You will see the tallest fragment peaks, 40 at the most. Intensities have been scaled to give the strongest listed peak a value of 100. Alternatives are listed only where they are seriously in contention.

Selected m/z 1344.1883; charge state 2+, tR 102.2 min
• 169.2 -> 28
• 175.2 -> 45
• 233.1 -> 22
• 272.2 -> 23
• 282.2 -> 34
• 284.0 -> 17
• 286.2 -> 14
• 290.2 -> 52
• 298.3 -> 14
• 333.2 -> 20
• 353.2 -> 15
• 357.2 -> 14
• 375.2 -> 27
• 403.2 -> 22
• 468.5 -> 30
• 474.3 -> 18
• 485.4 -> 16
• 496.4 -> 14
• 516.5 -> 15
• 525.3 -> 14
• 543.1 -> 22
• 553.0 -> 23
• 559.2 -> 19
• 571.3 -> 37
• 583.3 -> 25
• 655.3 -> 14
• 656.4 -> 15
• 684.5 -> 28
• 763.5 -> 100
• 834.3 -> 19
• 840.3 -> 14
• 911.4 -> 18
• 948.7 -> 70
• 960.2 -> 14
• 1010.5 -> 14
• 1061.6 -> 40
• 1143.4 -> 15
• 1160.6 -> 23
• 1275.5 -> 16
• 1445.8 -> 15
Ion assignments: 175.2 [y_1] | 333.2 [y_3] | 496.4 [y_4] | 763.5 [y_7] | 834.3 [y_8] | 948.7 [y_10] | 1061.6 [y_11] | 1160.6 [y_12] | 1275.5 [y_13] | 1445.8 [y_15] | 1143.4 [y_24(2+)] | 233.1 [b_2] | 290.2 [b_3] | 403.2 [b_4] | 571.3 [b_6] | 684.5 [b_7] | 272.2 [b_3-18] | 375.2 [a_4] | 656.4 [a_7]
First choice: MTGLPAIADDSGLAVDVLGGAPGIYSAR
Confidence: firm, 99%
Mods: none
Theoretical neutral mass: 2686.3636 Da
Precursor error: -0.6 ppm
Explained intensity: 61%
Bond coverage: 15 of 27
Residues the ladder does not order: M1-T2, P5-A6, A8-L13, A14-V15, P22-I24, S26-A27

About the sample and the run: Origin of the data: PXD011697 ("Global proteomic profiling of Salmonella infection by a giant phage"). Species sampled: Salmonella phage SPN3US. Recorded for this sample: material: cells; medium: M9CA medium with glucose. The digestion used trypsin. Instrument | Orbitrap Fusion Lumos. Fragment m/z values are accurate only to about 0.5.